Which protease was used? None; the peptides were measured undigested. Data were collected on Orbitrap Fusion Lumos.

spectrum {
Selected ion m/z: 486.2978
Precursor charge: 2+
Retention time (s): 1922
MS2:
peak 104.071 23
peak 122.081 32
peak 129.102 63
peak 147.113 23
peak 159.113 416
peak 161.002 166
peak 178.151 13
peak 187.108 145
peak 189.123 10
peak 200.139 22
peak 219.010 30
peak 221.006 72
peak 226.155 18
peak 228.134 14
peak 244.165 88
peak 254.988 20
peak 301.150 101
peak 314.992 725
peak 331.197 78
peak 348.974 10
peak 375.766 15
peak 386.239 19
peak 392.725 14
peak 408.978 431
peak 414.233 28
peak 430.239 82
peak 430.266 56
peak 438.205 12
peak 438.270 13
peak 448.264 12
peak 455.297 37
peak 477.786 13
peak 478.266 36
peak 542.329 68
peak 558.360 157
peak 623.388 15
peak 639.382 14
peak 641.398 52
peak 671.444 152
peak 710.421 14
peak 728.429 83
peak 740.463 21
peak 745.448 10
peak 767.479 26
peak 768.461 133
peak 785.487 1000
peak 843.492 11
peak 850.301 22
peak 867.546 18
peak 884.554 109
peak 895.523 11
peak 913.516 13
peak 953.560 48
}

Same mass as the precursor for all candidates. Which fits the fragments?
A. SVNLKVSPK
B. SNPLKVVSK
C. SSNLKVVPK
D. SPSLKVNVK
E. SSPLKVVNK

A

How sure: 99%
Peak annotations: y1 (147.113), y2 (244.165), y3 (331.197), y4 (430.266), y5 (558.360), y6 (671.444), y7 (785.487), y8 (884.554), b2 (187.108), b3 (301.150), b4 (414.233), b5 (542.329), b6 (641.398), b7 (728.429), y1-H2O (129.102), y2-H2O (226.155), y7-H2O (767.479), y7-NH3 (768.461), b6-H2O (623.388), b7-H2O (710.421), a2 (159.113), a4 (386.239), precursor-NH3(2+) (477.786), internal-NL-CO (200.139), internal-NL (228.134), internal-VNLK (455.297)